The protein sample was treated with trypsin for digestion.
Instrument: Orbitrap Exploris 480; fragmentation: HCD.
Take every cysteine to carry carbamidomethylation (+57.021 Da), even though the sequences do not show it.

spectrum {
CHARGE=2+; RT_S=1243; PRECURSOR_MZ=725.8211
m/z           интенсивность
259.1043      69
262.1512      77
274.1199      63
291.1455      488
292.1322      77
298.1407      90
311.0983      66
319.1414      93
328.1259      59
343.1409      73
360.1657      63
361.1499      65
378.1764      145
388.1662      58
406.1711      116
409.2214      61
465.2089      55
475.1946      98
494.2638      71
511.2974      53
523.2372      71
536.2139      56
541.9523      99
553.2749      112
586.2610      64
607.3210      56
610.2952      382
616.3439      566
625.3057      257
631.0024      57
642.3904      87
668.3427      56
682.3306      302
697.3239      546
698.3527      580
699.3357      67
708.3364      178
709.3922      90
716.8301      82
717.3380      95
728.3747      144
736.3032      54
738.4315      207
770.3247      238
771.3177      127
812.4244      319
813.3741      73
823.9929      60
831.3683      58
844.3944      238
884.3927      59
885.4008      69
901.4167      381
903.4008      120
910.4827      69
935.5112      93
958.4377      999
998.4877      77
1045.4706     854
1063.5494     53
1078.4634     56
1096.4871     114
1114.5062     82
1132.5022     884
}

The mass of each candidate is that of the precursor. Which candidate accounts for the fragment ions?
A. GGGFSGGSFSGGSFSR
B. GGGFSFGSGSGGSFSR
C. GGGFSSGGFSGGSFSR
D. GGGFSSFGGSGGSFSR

Option C.

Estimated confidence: 99%
Matched peaks:
- y_2, 262.1512
- a_4, 291.1455
- b_4, 319.1414
- a_5, 378.1764
- b_5-H2O, 388.1662
- b_5, 406.1711
- y_3, 409.2214
- b_6-H2O, 475.1946
- y_11 2+, 523.2372
- y_5, 553.2749
- y_6, 610.2952
- y_7, 697.3239
- b_9-H2O, 736.3032
- y_8, 844.3944
- y_9-NH3, 884.3927
- y_9, 901.4167
- y_10, 958.4377
- y_11, 1045.4706
- y_12, 1132.5022